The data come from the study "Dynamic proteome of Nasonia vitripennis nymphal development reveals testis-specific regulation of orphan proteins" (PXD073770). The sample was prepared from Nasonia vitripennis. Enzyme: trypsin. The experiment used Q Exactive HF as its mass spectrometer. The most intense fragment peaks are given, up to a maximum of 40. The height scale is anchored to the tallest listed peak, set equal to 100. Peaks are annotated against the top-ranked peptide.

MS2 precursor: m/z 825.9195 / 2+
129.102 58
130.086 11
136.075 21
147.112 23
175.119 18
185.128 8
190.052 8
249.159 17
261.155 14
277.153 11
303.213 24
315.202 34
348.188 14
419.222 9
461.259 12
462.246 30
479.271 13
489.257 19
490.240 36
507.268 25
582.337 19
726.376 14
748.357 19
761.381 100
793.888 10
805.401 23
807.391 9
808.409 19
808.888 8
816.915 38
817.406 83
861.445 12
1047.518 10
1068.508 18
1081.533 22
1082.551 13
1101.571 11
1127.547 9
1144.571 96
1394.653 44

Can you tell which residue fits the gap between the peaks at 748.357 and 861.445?
The residue mass of leucine or isoleucine (L/I) is 113.084, which matches the gap of 113.088.

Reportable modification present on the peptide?
No modification to report.

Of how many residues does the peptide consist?
Number of residues: 16.

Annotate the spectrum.
m/z 147.11: y1
m/z 261.16: y2
m/z 348.19: y3
m/z 419.22: y4
m/z 748.36: y8
m/z 861.45: y9
m/z 1144.57: y11
m/z 726.38: y14++
m/z 507.27: b5
m/z 1047.52: b10
m/z 129.10: y1-H2O
m/z 130.09: y1-NH3
m/z 1127.55: y11-NH3
m/z 489.26: b5-H2O
m/z 490.24: b5-NH3
m/z 479.27: a5
m/z 816.92: prec-H2O++
m/z 817.41: prec-NH3++
m/z 185.13: internal-AL

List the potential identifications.
1. QALGHPWISGNAASNK, almost certain

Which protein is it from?
Calcium/calmodulin-dependent protein kinase type 1 (A0A7M7HEF1), residues 303 to 318 (shared; other genes: 1).

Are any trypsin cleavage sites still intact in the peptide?
Count: 0.